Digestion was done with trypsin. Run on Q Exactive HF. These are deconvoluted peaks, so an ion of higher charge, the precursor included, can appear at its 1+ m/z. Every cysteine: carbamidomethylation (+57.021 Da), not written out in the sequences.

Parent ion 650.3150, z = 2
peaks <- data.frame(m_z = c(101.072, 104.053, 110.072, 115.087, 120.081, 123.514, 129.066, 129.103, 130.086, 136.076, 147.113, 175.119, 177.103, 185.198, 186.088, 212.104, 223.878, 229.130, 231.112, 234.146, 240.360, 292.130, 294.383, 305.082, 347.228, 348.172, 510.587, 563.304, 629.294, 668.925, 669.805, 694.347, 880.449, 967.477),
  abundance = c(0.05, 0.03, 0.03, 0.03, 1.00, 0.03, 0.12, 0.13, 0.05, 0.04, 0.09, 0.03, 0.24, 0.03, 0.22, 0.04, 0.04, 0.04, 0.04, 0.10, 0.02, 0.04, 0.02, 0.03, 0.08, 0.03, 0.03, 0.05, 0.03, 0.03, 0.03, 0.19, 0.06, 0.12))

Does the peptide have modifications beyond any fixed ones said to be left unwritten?
No.

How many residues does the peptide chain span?
13 residues long.

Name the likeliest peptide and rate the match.
AGGFSSVMSELSK, firm, 99%

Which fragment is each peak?
mz,ion
120.081,immonium F
186.088,b3+
694.347,y6+
129.103,y1-H2O+
967.477,y9+
129.066,b2+
234.146,y2+
147.113,y1+
347.228,y3+
880.449,y8+
101.072,a2+
130.086,y1-NH3+
563.304,y5+
292.130,internal-GFS
104.053,immonium M

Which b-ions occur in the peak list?
b2 and b3.

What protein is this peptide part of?
Adenylyl cyclase-associated protein (SMACR_01847, A0A8S9A8E0), residues 295 to 307.

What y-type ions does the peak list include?
y1, y2, y3, y5, y6, y8 and y9.